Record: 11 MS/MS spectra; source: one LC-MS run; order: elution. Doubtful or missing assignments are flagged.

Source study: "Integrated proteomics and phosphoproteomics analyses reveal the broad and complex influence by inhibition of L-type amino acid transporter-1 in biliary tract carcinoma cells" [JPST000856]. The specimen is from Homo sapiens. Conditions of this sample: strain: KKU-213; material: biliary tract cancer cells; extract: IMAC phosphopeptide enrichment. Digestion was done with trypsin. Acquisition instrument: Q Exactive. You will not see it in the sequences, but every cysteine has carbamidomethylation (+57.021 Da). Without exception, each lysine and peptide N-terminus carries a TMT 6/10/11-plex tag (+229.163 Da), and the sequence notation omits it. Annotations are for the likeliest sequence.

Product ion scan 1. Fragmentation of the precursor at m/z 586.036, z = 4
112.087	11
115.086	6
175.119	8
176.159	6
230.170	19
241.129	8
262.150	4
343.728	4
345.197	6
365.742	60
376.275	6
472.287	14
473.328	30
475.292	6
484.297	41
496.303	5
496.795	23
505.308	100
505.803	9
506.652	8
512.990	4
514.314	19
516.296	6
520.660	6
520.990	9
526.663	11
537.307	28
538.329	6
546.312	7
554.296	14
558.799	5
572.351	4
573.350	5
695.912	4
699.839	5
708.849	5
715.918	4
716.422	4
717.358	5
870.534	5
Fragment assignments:
ion	m/z
y1	376.275
y2	473.328
y4²⁺	365.742
b1	345.197
b10-H3PO4²⁺	699.839
imm. R-NH3	112.087
cleaved tag	230.170
Shortlist:
1. DRS(+79.97)PHRSS(+79.97)PSDTRPK, unlikely
2. DRS(+79.97)PHRS(+79.97)SPSDTRPK, unlikely
3. DRSPHRS(+79.97)S(+79.97)PSDTRPK, unlikely
4. DRS(+79.97)PHRSSPS(+79.97)DTRPK, unlikely

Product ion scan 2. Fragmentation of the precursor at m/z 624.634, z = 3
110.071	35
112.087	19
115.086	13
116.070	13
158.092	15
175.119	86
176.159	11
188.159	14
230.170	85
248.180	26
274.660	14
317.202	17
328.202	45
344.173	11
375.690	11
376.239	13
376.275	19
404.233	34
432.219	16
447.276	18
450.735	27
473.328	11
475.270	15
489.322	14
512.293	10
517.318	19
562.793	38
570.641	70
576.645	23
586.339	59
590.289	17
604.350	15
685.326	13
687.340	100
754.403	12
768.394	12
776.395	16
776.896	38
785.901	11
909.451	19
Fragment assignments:
ion	m/z
y1	175.119
y4	432.219
y6	590.289
y7	687.340
y7²⁺	344.173
b1	317.202
b2	404.233
b3	517.318
b4	604.350
y1-NH3	158.092
b4-H2O	586.339
a2	376.239
a3	489.322
imm. R-NH3	112.087
cleaved tag	230.170
Shortlist:
1. SSLSPT(+79.97)M(+15.99)RPGTGAER, likely
2. SSLS(+79.97)PTM(+15.99)RPGTGAER, unlikely

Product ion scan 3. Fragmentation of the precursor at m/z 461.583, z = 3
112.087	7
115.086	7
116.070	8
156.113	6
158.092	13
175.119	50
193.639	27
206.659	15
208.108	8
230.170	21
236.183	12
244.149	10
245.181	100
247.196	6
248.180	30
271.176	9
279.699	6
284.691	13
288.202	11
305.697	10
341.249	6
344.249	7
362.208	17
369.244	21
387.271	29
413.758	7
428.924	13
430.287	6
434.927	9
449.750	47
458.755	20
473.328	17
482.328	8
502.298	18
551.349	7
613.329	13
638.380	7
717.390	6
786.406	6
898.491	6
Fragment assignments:
ion	m/z
y1	175.119
y2	288.202
y3	387.271
y4	502.298
y6	717.390
b1²⁺	193.639
y1-NH3	158.092
y2-NH3	271.176
y5-NH3	613.329
y7-H3PO4	786.406
b2-NH3	482.328
b3-H3PO4²⁺	284.691
b6-H3PO4	898.491
b6-H3PO4²⁺	449.750
parent-H3PO4³⁺	428.924
imm. R-NH3	112.087
cleaved tag	230.170
Shortlist:
1. RLS(+79.97)SQDVLR, confident
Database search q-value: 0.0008

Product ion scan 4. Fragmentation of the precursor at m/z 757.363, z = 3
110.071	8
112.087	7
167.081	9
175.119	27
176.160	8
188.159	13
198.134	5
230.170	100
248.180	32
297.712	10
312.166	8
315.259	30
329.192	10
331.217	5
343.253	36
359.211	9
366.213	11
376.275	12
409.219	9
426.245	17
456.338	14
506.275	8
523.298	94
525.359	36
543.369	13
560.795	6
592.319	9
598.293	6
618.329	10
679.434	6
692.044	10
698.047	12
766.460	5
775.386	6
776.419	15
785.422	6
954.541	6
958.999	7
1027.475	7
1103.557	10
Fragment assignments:
ion	m/z
y1	175.119
y3	329.192
y4	426.245
y5	523.298
b1	343.253
b2	456.338
y3-NH3	312.166
y4-NH3	409.219
y5-NH3	506.275
y6-H3PO4	592.319
y11-H3PO4²⁺	560.795
y16-H3PO4²⁺	775.386
b3-H3PO4	525.359
b5-H3PO4	679.434
b6-H3PO4	766.460
b8-H3PO4	954.541
a1	315.259
imm. R-NH3	112.087
cleaved tag	230.170
Shortlist:
1. IIS(+79.97)PGSSTPSSTRS(+79.97)PPPGR, unlikely
2. IISPGSST(+79.97)PSSTRS(+79.97)PPPGR, unlikely
3. IISPGS(+79.97)STPSSTRS(+79.97)PPPGR, unlikely
4. IISPGSS(+79.97)TPSSTRS(+79.97)PPPGR, unlikely

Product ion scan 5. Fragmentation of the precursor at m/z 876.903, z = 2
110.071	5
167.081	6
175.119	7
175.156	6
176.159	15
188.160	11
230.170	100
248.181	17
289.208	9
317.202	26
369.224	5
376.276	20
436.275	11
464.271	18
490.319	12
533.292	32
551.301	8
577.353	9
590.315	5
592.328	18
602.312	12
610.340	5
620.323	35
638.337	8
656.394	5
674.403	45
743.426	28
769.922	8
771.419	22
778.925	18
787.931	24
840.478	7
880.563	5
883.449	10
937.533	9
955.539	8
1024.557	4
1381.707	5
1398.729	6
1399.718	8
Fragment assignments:
ion	m/z
y1	376.276
y2	490.319
y3	577.353
y4	674.403
b1	317.202
b2	464.271
b3	551.301
y4-H2O	656.394
y5-H3PO4	743.426
y6-H3PO4	840.478
y7-H3PO4	937.533
b3-H2O	533.292
b4-H3PO4	620.323
a1	289.208
a2	436.275
cleaved tag	230.170
Shortlist:
1. SFSS(+79.97)PPS(+79.97)PSNK, likely
2. SFS(+79.97)SPPS(+79.97)PSNK, unlikely

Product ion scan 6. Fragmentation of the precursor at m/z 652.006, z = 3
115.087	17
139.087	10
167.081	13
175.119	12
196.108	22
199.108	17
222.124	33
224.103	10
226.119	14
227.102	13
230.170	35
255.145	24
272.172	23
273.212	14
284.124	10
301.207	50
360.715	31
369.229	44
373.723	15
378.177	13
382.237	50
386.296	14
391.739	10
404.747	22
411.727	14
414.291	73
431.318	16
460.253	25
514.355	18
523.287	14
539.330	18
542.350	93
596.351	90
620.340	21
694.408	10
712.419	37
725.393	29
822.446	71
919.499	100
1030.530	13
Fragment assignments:
ion	m/z
y1	175.119
y2	272.172
y5	539.330
y6	596.351
y7	725.393
y8	822.446
y8²⁺	411.727
y9	919.499
y9²⁺	460.253
b1	301.207
b2	414.291
b3	542.350
y2-NH3	255.145
y10-NH3	1030.530
b5-H3PO4	712.419
a1	273.212
a2	386.296
a3	514.355
PE-CO internal	199.108
PQ internal	226.119
PE internal	227.102
PEG internal	284.124
cleaved tag	230.170
Shortlist:
1. ALQTS(+79.97)PQPPEGPGLPR, likely
2. ALQT(+79.97)SPQPPEGPGLPR, unlikely

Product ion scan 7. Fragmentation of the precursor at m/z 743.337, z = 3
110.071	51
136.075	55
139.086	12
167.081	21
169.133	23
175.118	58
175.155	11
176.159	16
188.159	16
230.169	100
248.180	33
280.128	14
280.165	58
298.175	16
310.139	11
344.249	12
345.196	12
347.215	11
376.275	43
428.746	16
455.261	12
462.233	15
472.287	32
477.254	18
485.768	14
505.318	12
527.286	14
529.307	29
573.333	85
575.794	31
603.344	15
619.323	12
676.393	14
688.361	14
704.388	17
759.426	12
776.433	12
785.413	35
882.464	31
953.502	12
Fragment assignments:
ion	m/z
y1	175.118
y4	472.287
y5	573.333
y6	688.361
y7	785.413
y8	882.464
y4-NH3	455.261
b3-NH3	603.344
b4-NH3	704.388
b6-H3PO4	953.502
b6-H3PO4²⁺	477.254
PSL-H2O internal	280.165
PSL internal	298.175
PPD internal	310.139
imm. Y	136.075
cleaved tag	230.169
Shortlist:
1. RFSTYS(+79.97)QS(+79.97)PPDTPSLR, likely
2. RFST(+79.97)YSQS(+79.97)PPDTPSLR, unlikely
3. RFS(+79.97)TYSQS(+79.97)PPDTPSLR, unlikely

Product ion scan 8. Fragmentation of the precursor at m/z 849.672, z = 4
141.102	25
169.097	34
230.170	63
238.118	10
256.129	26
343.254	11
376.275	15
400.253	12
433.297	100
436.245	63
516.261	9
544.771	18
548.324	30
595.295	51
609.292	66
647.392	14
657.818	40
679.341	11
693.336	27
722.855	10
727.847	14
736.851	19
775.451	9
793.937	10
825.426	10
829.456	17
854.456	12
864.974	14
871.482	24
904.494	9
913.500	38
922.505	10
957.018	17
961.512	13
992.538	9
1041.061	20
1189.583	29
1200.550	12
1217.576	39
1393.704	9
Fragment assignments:
ion	m/z
y1	376.275
y2	433.297
y3	548.324
y4	647.392
y5	775.451
y6	904.494
y7	961.512
b1	343.254
b5	871.482
b5²⁺	436.245
b6²⁺	516.261
b7²⁺	544.771
b8	1217.576
b8²⁺	609.292
b9²⁺	657.818
b10²⁺	693.336
b11²⁺	736.851
y13-H3PO4²⁺	793.937
y14-H3PO4²⁺	829.456
y15-H3PO4²⁺	864.974
y16-H3PO4²⁺	913.500
y17-H3PO4²⁺	957.018
y18-H3PO4²⁺	992.538
y19-H3PO4²⁺	1041.061
b5-NH3	854.456
b8-NH3	1200.550
b11-H2O²⁺	727.847
a8	1189.583
PA-CO internal	141.102
PA internal	169.097
PAS-H2O internal	238.118
PAS internal	256.129
cleaved tag	230.170
Shortlist:
1. LREQDCGEPASPAASIS(+79.97)RLSGEQVDGK, unlikely
2. LREQDCGEPASPAAS(+79.97)ISRLSGEQVDGK, unlikely
3. LREQDCGEPASPAASISRLS(+79.97)GEQVDGK, unlikely

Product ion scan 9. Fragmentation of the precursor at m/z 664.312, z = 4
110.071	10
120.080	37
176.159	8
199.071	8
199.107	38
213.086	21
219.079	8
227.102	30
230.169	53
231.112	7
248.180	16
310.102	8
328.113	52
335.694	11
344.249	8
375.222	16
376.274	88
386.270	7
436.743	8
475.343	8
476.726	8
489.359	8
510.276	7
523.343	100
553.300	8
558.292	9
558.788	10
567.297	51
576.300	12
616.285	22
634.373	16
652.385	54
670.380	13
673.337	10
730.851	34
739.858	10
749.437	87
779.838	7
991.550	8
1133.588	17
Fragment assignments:
ion	m/z
y1	376.274
y2	523.343
y3	652.385
y4	749.437
y4²⁺	375.222
b1	386.270
b8²⁺	616.285
b11²⁺	779.838
y3-H2O	634.373
b4-H3PO4	670.380
b4-H3PO4²⁺	335.694
b6-H3PO4²⁺	436.743
b6-H2O²⁺	476.726
b7-H3PO4²⁺	510.276
b8-H3PO4	1133.588
b8-H3PO4²⁺	567.297
b10-H3PO4²⁺	673.337
b11-H3PO4²⁺	730.851
EP-CO internal	199.107
PD internal	213.086
MS internal	219.079
EP internal	227.102
PDD internal	328.113
imm. F	120.080
cleaved tag	230.169
Shortlist:
1. RSQS(+79.97)TTFNPDDMSEPEFK, possible
2. RS(+79.97)QSTTFNPDDMSEPEFK, unlikely

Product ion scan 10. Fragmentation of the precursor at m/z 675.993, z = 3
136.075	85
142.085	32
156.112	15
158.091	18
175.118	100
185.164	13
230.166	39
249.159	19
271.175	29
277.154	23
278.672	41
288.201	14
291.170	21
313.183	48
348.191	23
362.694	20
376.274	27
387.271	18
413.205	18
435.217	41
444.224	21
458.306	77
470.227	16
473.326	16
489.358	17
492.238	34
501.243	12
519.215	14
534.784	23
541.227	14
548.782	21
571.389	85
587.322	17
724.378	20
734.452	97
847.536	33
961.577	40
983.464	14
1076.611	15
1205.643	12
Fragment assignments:
ion	m/z
y1	175.118
y2	288.201
y3	387.271
y4	458.306
y5	571.389
y6	734.452
y7	847.536
y8	961.577
y9	1076.611
y10	1205.643
y1-NH3	158.091
y2-NH3	271.175
b3-H3PO4²⁺	278.672
b7-H3PO4²⁺	541.227
LY-CO internal	249.159
LY internal	277.154
YLA internal	348.191
imm. Y	136.075
Shortlist:
1. RTS(+79.97)S(+79.97)EDNLYLAVLR, likely
2. RT(+79.97)SS(+79.97)EDNLYLAVLR, unlikely

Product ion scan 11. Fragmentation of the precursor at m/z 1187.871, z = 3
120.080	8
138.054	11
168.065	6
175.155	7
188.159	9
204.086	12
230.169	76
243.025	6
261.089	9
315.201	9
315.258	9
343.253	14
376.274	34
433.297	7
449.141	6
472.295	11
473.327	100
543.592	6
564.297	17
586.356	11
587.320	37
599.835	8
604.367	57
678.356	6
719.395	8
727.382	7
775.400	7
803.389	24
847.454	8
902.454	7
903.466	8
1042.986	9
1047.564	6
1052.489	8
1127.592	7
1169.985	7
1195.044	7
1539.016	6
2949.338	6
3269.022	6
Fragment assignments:
ion	m/z
y1	376.274
y2	473.327
y3	604.367
y4	719.395
y5	847.454
y7	1047.564
b1	343.253
b2	472.295
b3	587.320
b5	803.389
b6	902.454
y3-H2O	586.356
b8-H3PO4	1127.592
b8-H3PO4²⁺	564.297
a1	315.258
a5	775.400
EM internal	261.089
imm. F	120.080
cleaved tag	230.169
Shortlist:
1. LEDSEVRS(+79.97)VASNQSEMEFS(+79.97)SLQDMPK, possible
2. LEDSEVRS(+79.97)VASNQS(+79.97)EMEFSSLQDMPK, unlikely
3. LEDSEVRS(+79.97)VAS(+79.97)NQSEMEFSSLQDMPK, unlikely